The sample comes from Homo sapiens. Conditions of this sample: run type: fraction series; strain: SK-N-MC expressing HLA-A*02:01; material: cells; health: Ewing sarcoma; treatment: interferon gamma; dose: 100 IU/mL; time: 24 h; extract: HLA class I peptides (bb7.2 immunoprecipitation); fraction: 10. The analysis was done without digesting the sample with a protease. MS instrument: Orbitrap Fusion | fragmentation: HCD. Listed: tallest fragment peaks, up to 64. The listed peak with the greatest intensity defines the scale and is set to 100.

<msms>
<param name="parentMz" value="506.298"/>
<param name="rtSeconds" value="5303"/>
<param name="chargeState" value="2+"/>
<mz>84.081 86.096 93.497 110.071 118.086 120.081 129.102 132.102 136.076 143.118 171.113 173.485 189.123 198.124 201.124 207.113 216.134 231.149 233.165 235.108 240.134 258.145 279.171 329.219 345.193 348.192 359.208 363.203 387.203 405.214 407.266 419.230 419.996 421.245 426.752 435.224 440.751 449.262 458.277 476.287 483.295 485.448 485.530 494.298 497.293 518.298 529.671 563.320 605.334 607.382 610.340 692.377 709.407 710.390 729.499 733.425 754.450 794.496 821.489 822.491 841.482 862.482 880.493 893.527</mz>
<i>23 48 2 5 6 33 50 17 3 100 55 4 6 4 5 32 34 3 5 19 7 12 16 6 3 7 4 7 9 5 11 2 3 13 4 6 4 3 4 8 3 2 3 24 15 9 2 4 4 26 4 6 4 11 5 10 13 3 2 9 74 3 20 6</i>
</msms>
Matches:
#1 AVSFISKFL: 0.99
Modified residues: none
Monoisotopic mass: 1010.5801 Da
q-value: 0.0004
Protein match: Protein BTG1 (BTG1, P62324)
Location: 18-26
Observed mass: 1010.581 Da
Residues whose order the peaks leave open: A1-V2
Fragment ions:
- 84.081: imm K-NH3
- 86.096: imm L/I
- 120.081: imm F
- 132.102: y1
- 143.118: a2
- 171.113: b2
- 198.124: internal SK-H2O
- 201.124: internal IS
- 207.113: internal SF-CO
- 216.134: internal SK
- 235.108: internal SF
- 240.134: b3-H2O
- 258.145: b3
- 279.171: y2
- 329.219: internal ISK
- 345.193: internal SKF-H2O
- 348.192: internal SFI
- 363.203: internal SKF
- 387.203: b4-H2O
- 405.214: b4
- 407.266: y3
- 421.245: y7(2+)
- 435.224: internal SFIS
- 440.751: b8(2+)
- 476.287: y4-H2O
- 494.298: y4
- 497.293: parent-H2O(2+)
- 518.298: b5
- 605.334: b6
- 607.382: y5
- 733.425: b7
- 754.450: y6
- 841.482: y7
- 862.482: b8-H2O
- 880.493: b8